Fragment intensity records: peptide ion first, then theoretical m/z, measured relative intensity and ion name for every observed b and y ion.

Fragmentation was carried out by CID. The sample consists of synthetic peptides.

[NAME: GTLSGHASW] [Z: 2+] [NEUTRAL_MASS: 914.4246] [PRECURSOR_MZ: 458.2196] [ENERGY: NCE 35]
Product m/z | I | annotation
:--- | :--- | :---
159.0764 | 10 | b2
205.0972 | 27 | y1
250.6162 | 1 | y4^2
272.1605 | 3 | b3
277.1401 | 1 | b6^2
279.1270 | 1 | y5^2
292.1292 | 8 | y2
312.6586 | 1 | b7^2
322.6430 | 1 | y6^2
356.1747 | 3 | b8^2
359.1925 | 17 | b4
363.1663 | 3 | y3
379.1850 | 100 | y7^2
416.2140 | 1 | b5
429.7089 | 3 | y8^2
500.2252 | 2 | y4
553.2729 | 5 | b6
557.2466 | 35 | y5
624.3100 | 8 | b7
644.2787 | 78 | y6
711.3420 | 53 | b8
757.3628 | 37 | y7
858.4105 | 1 | y8

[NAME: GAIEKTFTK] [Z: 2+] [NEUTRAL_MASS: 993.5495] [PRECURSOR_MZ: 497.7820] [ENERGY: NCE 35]
Product m/z | I | annotation
:--- | :--- | :---
147.1128 | 3 | y1
242.1499 | 9 | b3
248.1605 | 9 | y2
250.1474 | 1 | b5^2
312.6894 | 1 | y5^2
371.1925 | 7 | b4
377.2107 | 4 | y6^2
395.2289 | 8 | y3
424.7292 | 9 | b8^2
433.7527 | 100 | y7^2
469.2713 | 12 | y8^2
499.2875 | 1 | b5
600.3351 | 5 | b6
624.3715 | 41 | y5
747.4036 | 5 | b7
753.4141 | 57 | y6
848.4512 | 11 | b8
866.4982 | 14 | y7
937.5353 | 1 | y8

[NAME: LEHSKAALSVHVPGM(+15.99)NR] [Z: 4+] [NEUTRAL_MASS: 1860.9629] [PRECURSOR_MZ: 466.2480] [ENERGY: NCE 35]
Product m/z | I | annotation
:--- | :--- | :---
145.0846 | 1 | y2^2
175.1190 | 1 | y1
199.1115 | 1 | b5^3
218.6023 | 1 | y3^2
234.1161 | 1 | b4^2
243.1339 | 5 | b2
246.4695 | 1 | b7^3
247.1130 | 1 | y4^2
276.1378 | 1 | y7^3
284.1642 | 1 | b8^3
289.1619 | 1 | y2
295.6394 | 81 | y5^2
298.1635 | 2 | b5^2
309.1606 | 1 | y8^3
313.1749 | 1 | b9^3
333.6821 | 1 | b6^2
338.1713 | 1 | y9^3
345.1736 | 10 | y6^2
346.1977 | 1 | b10^3
369.2007 | 5 | b7^2
375.8660 | 2 | y10^3
380.1928 | 3 | b3
391.8840 | 33 | b11^3
413.7031 | 3 | y7^2
423.2240 | 3 | y12^3
424.9068 | 25 | b12^3
425.7427 | 36 | b8^2
436.1973 | 2 | y3
467.2249 | 1 | b4
476.2649 | 1 | b14^3
493.2188 | 6 | y4
494.9330 | 6 | y14^3
506.7533 | 10 | y9^2
518.7929 | 5 | b10^2
525.2767 | 1 | b15^3
563.2910 | 10 | b16^3
563.2953 | 10 | y10^2
583.6335 | 2 | y16^3
587.3224 | 100 | b11^2
590.2715 | 70 | y5
595.3198 | 3 | b5
598.8138 | 5 | y11^2
634.3324 | 5 | y12^2
636.8566 | 55 | b12^2
666.3569 | 1 | b6
685.3830 | 1 | b13^2
689.3399 | 2 | y6
698.3799 | 1 | y13^2
737.3940 | 1 | b7
787.4114 | 1 | b15^2
810.4254 | 1 | y15^2
826.3988 | 1 | y7
844.4329 | 1 | b16^2
850.4781 | 1 | b8
925.4672 | 1 | y8
937.5101 | 1 | b9
1012.4993 | 1 | y9
1036.5786 | 1 | b10
1173.6375 | 1 | b11

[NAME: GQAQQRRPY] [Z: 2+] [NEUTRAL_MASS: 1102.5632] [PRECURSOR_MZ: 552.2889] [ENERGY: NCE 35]
Product m/z | I | annotation
:--- | :--- | :---
182.0812 | 9 | y1
186.0873 | 13 | b2
257.1244 | 20 | b3
279.1339 | 49 | y2
296.1717 | 1 | y4^2
360.2010 | 1 | y5^2
385.1830 | 1 | b4
413.2256 | 100 | b7^2
424.2303 | 5 | y6^2
435.2350 | 27 | y3
459.7488 | 16 | y7^2
523.7781 | 22 | y8^2
591.3362 | 4 | y4
719.3947 | 5 | y5
825.4438 | 16 | b7

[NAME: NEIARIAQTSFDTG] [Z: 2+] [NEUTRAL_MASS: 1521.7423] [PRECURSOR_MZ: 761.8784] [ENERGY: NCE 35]
Product m/z | I | annotation
:--- | :--- | :---
244.0928 | 1 | b2
292.1139 | 2 | y3
357.1768 | 4 | b3
428.2140 | 2 | b4
439.1823 | 3 | y4
448.7511 | 1 | b8^2
499.2749 | 1 | b9^2
526.2144 | 7 | y5
542.7909 | 4 | b10^2
548.2751 | 1 | y10^2
584.3151 | 6 | b5
616.3251 | 4 | b11^2
627.2620 | 19 | y6
640.3357 | 2 | y12^2
673.8386 | 27 | b12^2
697.3992 | 17 | b6
704.8570 | 2 | y13^2
724.3624 | 100 | b13^2
768.4363 | 24 | b7
826.3577 | 5 | y8
896.4948 | 40 | b8
939.4418 | 2 | y9
997.5425 | 30 | b9
1084.5746 | 14 | b10
1095.5430 | 2 | y10
1166.5801 | 4 | y11
1231.6429 | 12 | b11
1279.6641 | 2 | y12
1346.6699 | 3 | b12

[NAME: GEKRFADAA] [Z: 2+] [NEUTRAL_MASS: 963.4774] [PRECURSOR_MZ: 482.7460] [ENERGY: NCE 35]
Product m/z | I | annotation
:--- | :--- | :---
161.0921 | 6 | y2
187.0713 | 11 | b2
276.1190 | 1 | y3
309.6715 | 5 | b5^2
315.1663 | 1 | b3
325.6665 | 1 | y6^2
345.1901 | 7 | b6^2
347.1561 | 1 | y4
389.7140 | 100 | y7^2
402.7036 | 86 | b7^2
438.2221 | 88 | b8^2
454.2352 | 5 | y8^2
471.2674 | 6 | b4
494.2245 | 1 | y5
618.3358 | 11 | b5
650.3256 | 9 | y6
689.3729 | 17 | b6
778.4206 | 7 | y7
804.3999 | 16 | b7
875.4370 | 1 | b8